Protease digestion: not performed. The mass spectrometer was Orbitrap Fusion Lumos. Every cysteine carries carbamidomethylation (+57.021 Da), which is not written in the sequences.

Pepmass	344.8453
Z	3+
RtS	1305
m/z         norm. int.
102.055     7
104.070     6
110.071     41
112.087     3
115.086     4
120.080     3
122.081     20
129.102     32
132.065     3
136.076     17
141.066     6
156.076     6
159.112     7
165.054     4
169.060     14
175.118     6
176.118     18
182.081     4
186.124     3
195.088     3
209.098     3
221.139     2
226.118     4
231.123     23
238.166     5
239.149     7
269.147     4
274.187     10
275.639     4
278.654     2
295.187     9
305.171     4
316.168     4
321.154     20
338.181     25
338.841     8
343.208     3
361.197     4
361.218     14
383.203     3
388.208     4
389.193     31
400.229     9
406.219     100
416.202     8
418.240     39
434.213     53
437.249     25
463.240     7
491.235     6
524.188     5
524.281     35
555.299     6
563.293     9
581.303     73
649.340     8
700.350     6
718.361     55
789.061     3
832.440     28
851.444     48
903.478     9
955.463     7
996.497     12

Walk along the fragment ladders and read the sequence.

Precursor m/z = 344.8453, charge = 3+, neutral mass = 1031.514 Da.

y-ion ladder, read starting at the C-terminus, from H2O plus a proton (19.018):
y1 182.081: +163.063 = Y
y2 338.181: +156.100 = R
y3 437.249: +99.068 = V
y4 524.281: +87.032 = S
y5 581.303: +57.022 = G
y6 718.361: +137.058 = H
y8 903.478: +185.117 = a gap that could be G + K
Subtracting the last y ion from MH+: 129.04 = E

Result: E<gap 185.117>HGSVRY, incomplete where a mass is shown.

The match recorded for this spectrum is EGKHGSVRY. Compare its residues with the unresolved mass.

GK weighs 185.116, for the gap of 185.117.
Calculated mass 1031.515 Da; observed 1031.514 Da.

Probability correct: 99%
Annotation: [(581.303, "y5"), (718.361, "y6"), (434.213, "b4-18"), (851.444, "b8"), (110.071, "imm H"), (524.281, "y4"), (437.249, "y3"), (338.181, "y2"), (321.154, "y2-17"), (136.076, "imm Y"), (169.060, "b2-18"), (903.478, "y8"), (400.229, "int GSVR"), (563.293, "y5-18"), (338.841, "prec-18(3+)"), (102.055, "a1"), (700.350, "y6-18"), (491.235, "b5-18"), (182.081, "y1"), (186.124, "int GK"), (343.208, "int SVR"), (195.088, "int HG"), (112.087, "imm R-17")]